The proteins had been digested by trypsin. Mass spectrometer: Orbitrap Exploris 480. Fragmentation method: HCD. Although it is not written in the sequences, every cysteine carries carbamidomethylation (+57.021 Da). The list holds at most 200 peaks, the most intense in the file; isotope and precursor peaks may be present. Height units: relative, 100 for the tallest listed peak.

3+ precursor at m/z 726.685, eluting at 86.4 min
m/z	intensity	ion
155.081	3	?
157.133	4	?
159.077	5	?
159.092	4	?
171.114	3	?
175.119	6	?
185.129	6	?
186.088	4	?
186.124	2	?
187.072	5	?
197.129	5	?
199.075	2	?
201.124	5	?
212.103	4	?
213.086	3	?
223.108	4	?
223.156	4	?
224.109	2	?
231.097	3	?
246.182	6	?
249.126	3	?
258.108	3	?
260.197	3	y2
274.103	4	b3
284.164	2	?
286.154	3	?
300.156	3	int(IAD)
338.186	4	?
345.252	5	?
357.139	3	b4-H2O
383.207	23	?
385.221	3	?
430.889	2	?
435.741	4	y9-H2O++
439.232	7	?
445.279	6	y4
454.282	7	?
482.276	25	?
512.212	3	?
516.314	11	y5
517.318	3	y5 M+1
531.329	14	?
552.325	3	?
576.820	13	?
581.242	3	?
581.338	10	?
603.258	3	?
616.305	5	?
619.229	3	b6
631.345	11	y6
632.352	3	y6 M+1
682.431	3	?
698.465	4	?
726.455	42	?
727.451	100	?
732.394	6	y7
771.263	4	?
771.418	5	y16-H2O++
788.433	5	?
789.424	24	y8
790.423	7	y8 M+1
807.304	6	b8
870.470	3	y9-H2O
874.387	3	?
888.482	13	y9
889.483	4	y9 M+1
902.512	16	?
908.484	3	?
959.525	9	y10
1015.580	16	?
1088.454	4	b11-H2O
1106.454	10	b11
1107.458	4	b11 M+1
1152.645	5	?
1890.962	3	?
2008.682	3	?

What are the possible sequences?
#1 SGETEDSTIADIAVGTN[+0.9840]AGQIK (0.99)

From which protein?
Enolase 1 (eno1, Q1LPI5), residues 369 to 390.

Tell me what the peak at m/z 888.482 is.
For m/z 888.482, the assignment is y9: the last 9 residues (VGTNAGQIK), charge 1+.